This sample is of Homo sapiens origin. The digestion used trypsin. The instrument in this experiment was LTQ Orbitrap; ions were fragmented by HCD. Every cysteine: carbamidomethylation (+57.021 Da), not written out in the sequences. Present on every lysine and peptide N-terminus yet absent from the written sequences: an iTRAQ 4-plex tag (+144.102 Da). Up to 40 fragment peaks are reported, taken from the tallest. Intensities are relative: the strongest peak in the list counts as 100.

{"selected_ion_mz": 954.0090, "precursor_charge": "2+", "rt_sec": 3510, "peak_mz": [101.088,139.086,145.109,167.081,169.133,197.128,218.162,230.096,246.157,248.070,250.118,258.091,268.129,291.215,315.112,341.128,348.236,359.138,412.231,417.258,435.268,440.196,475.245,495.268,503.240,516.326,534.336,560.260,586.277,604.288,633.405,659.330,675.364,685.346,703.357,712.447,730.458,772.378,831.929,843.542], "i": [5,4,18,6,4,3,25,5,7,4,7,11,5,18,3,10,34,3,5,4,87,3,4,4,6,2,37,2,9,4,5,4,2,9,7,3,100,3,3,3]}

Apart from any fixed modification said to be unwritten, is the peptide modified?
No reportable modification.

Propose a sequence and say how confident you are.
{"TPCTVSCNIPVVSGK": 0.90}

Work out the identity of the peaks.
intact tag at 145.11, int. PV-CO at 169.13, int. PV at 197.13, a(1) at 218.16, int. PC-CO at 230.10, b(1) at 246.16, int. SC at 248.07, int. PC at 258.09, y(1) at 291.22, int. PCT-H2O at 341.13, y(2) at 348.24, int. PCT at 359.14, y(3)-H2O at 417.26, y(3) at 435.27, a(3) at 475.25, b(3) at 503.24, y(4)-H2O at 516.33, y(4) at 534.34, b(4)-H2O at 586.28, b(4) at 604.29, y(5) at 633.41, a(5) at 675.36, b(5)-H2O at 685.35, b(5) at 703.36, y(6)-H2O at 712.45, y(6) at 730.46, b(6)-H2O at 772.38, y(7) at 843.54

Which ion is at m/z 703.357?
The peak at m/z 703.357 comes from b(5), that is, the first 5 residues (TPCTV), charge 1+.

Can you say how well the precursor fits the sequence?
m/z calculated: 954.0021. Resulting error: +7.3 ppm.

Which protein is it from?
Fibrinogen beta chain (FGB, P02675), residues 225 to 239.

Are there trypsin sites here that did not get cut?
None were missed.